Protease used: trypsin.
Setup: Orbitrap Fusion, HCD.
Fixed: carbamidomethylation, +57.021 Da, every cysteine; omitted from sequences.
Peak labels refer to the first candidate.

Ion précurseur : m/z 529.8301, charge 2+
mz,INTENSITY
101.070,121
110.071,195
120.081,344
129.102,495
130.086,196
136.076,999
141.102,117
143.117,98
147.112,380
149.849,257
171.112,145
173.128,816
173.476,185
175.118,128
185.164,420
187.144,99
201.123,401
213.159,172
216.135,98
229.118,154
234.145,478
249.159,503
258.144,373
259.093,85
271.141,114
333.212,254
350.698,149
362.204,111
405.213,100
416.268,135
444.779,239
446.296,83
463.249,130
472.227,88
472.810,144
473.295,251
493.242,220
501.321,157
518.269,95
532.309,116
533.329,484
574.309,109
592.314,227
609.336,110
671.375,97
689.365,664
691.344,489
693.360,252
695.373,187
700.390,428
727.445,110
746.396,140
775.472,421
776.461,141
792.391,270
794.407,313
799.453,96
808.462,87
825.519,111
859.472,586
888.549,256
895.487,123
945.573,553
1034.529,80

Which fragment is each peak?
[(147.112, "y1 +K"), (234.145, "y2 +S"), (333.212, "y3 +V"), (446.296, "y4 +L"), (533.329, "y5 +S"), (775.472, "y6 +K[GG]"), (888.549, "y7 +L"), (444.779, "y7^2"), (945.573, "y8 +G"), (171.112, "b2 +LG"), (825.519, "b7"), (129.102, "y1-18"), (130.086, "y1-17"), (216.135, "y2-18"), (143.117, "a2")]

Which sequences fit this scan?
LGLK[GG]SLVSK
Conf.: 0.99
Alternatives: none in contention

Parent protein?
Histone H1.2 (H1-2, P15864), residues 82 to 90 (other genes whose proteins hold it: 4).

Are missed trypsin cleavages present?
The peptide contains none.

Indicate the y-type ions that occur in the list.
y1, y2, y3, y4, y5, y6, y7 and y8.